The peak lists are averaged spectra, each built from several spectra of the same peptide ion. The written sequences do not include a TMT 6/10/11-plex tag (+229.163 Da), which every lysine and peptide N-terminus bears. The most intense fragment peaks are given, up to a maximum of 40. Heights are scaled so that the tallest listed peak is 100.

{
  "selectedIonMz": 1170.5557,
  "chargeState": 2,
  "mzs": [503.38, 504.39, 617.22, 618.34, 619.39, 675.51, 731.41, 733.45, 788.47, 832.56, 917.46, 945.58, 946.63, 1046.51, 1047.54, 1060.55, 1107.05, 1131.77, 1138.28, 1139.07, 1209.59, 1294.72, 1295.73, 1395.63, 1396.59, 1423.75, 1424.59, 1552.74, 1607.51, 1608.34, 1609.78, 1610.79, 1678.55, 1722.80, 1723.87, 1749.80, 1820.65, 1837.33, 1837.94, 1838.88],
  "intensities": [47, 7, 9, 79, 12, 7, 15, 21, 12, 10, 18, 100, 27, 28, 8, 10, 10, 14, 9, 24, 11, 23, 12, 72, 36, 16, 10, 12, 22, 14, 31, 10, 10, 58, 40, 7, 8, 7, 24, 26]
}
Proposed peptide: GTDDIGEEYADLVAASEEAR (very high, 99%)
Formula: C95[13C]4H155N24[15N]O40; Calculated mass: 2339.0968 Da; Share of listed intensity explained: 86%; Stretches of unproven order: G1-D3, S16-R20
Labelled peaks: {"503.38": "b3", "618.34": "b4", "619.39": "b4 iso1", "731.41": "b5", "733.45": "y7", "788.47": "b6", "832.56": "y8", "917.46": "b7", "945.58": "y9", "946.63": "y9 iso1", "1046.51": "b8", "1047.54": "b8 iso1", "1060.55": "y10", "1131.77": "y11", "1209.59": "b9", "1294.72": "y12", "1295.73": "y12 iso1", "1395.63": "b11", "1396.59": "b11 iso1", "1423.75": "y13", "1424.59": "y13 iso1", "1552.74": "y14", "1609.78": "y15", "1610.79": "y15 iso1", "1722.80": "y16", "1723.87": "y16 iso1", "1749.80": "b15", "1837.94": "y17", "1838.88": "y17 iso1"}

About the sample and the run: This sample is of Zea mays origin. Fragmentation was carried out by CID. Low-resolution MS/MS; allow 0.5 m/z on fragment masses.